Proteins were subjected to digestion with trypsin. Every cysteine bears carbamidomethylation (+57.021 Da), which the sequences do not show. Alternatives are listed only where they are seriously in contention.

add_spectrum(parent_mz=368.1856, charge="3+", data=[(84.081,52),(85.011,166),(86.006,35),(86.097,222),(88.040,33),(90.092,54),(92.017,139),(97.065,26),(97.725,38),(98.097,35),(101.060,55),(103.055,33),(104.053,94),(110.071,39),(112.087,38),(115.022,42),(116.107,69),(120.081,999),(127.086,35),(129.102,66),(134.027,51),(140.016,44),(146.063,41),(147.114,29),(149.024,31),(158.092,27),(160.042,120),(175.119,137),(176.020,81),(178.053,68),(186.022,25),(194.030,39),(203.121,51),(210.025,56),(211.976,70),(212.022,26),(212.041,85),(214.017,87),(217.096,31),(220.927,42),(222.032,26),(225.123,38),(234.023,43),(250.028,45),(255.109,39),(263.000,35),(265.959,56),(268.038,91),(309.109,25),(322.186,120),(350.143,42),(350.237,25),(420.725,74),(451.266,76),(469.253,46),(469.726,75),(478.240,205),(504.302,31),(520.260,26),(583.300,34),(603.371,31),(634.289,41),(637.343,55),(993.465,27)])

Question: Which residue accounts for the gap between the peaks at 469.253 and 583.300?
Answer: Delta = 114.047; match: asparagine (N) (residue mass 114.043).

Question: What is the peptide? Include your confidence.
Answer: FDRTNFFR
Estimated confidence: 99%

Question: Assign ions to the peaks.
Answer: immonium F = 120.08, y7++ = 478.24, y1 = 175.12, y2 = 322.19, y7-NH3++ = 469.73, y6++ = 420.73, y3 = 469.25, b5 = 634.29, immonium R-NH3 = 112.09, y4 = 583.30, immonium D = 88.04, y1-NH3 = 158.09, b4 = 520.26